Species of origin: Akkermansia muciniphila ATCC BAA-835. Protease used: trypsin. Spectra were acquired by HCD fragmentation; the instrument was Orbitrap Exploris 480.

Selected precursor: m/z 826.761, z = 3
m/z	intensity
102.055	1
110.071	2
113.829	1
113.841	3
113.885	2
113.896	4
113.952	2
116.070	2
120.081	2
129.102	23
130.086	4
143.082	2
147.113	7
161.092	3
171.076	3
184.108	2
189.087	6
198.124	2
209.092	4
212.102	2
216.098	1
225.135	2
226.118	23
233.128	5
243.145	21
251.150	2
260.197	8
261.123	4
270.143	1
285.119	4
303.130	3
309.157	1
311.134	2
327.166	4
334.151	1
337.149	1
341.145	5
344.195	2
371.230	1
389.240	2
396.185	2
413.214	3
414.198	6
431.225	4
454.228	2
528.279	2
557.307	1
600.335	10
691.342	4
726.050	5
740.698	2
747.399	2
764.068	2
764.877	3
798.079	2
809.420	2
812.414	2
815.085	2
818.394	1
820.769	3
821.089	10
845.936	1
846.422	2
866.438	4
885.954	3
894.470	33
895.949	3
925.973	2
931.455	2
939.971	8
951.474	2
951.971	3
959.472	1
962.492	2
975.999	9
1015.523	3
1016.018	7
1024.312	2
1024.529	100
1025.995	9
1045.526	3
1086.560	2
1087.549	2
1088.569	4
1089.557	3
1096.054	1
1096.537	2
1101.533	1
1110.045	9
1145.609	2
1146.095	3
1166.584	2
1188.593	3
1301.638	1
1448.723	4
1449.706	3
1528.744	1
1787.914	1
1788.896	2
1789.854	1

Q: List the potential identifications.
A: STNKPYPSGTVLRDTNFPNEIK
Conf.: secure

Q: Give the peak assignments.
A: y1 +K at 147.113, y2 +I at 260.197, y3 +E at 389.240, y5 +PN at 600.335, y6 +F at 747.399, y8 +TN at 962.492, y15++ at 845.936, y16 +P at 1787.914, y16++ at 894.470, y17++ +Y at 975.999, y18++ +P at 1024.529, y19++ +K at 1088.569, y19+++ at 726.050, y20++ +N at 1145.609, y20+++ at 764.068, b2 +ST at 189.087, b3 +N at 303.130, b4 +K at 431.225, b5 +P at 528.279, b6 +Y at 691.342, b15++ at 809.420, b16++ +N at 866.438, b17++ +F at 939.971, b19++ +PN at 1045.526, b20++ +E at 1110.045, b21++ +I at 1166.584, y1-H2O at 129.102, y1-NH3 at 130.086, y3-H2O at 371.230, y16-NH3++ at 885.954, y18-H2O++ at 1015.523, y18-NH3++ at 1016.018, b2-H2O at 171.076, b3-H2O at 285.119, b4-H2O at 413.214, b4-NH3 at 414.198, b17-NH3++ at 931.455, b20-NH3++ at 1101.533, a2 at 161.092, p-NH3+++ at 821.089, internal-PN-CO at 184.108, internal-PN at 212.102, internal-TN at 216.098, internal-PY-CO at 233.128, internal-NK at 243.145, internal-PY at 261.123, internal-PNE at 341.145, internal-TNK at 344.195, internal-PNEI at 454.228, imm E at 102.055, imm F at 120.081